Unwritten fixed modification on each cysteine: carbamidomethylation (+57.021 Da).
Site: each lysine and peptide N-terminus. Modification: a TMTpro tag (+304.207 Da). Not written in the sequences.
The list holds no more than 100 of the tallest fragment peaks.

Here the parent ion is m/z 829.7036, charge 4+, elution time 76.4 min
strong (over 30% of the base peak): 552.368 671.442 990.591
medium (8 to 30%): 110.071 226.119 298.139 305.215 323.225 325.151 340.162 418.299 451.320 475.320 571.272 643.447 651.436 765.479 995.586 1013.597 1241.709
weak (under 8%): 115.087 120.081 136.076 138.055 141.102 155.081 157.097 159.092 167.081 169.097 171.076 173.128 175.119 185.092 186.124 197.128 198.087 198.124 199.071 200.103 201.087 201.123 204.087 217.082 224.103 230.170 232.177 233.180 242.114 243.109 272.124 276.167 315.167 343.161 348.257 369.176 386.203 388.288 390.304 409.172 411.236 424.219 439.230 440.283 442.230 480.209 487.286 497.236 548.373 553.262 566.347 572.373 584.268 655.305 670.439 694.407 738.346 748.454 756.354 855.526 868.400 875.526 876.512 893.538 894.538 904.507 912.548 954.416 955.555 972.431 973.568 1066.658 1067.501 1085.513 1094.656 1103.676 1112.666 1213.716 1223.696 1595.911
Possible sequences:
- LGPVPSGTVEPAEAQSATSELPQNVTK | 0.99
Modified residues: only the fixed ones; Theoretical neutral mass: 3314.7855 Da; Error: -0.1 ppm; Intensity explained: 78%; Protein match: RNA binding motif protein 26 (Rbm26, D3ZRC3); Species: Rattus norvegicus; Precursor neutral mass: 3314.785 Da
Marked peaks:
141.102: PA-CO internal
155.081: GP internal
157.097: PS-CO internal
167.081: PS-H2O internal
169.097: PA internal
173.128: TV-CO internal
185.092: PS internal
197.128: PV internal
198.124: PQ-CO internal
199.071: SE-H2O internal
200.103: AQ internal
201.087: AE internal
201.123: TV internal
217.082: SE internal
224.103: PSG-H2O internal
226.119: PQ internal
242.114: PSG internal
243.109: QN internal
272.124: AEA internal
298.139: EPA internal
305.215: tag ion
315.167: NVT internal
340.162: PQN internal
343.161: PSGT internal
369.176: PAEA internal
390.304: a1
418.299: b1
439.230: PQNV internal
442.230: PSGTV internal
451.320: y1
475.320: b2
487.286: y6-NH3^2
497.236: PAEAQ internal
552.368: y2
571.272: PSGTVE internal
572.373: b3
584.268: PAEAQS internal
643.447: a4
651.436: y3
671.442: b4
748.454: y4-NH3
765.479: y4
855.526: b6
875.526: y5-H2O
876.512: y5-NH3
893.538: y5
894.538: b7-H2O
912.548: b7
973.568: y6-NH3
990.591: y6
995.586: b8-H2O
1013.597: b8
1094.656: b9-H2O
1103.676: y7
1112.666: b9
1213.716: a10
1223.696: b10-H2O
1241.709: b10

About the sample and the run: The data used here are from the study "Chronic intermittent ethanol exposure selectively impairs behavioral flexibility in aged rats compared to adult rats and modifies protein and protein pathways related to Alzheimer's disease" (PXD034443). Organism of origin: Rattus norvegicus. Recorded for this sample: material: hippocampus; time: aged (70 weeks old at start); tmt mix: ethanol gavage and water gavage rats; fraction: 24. The enzyme used for digestion was trypsin. MS used: Q Exactive HF.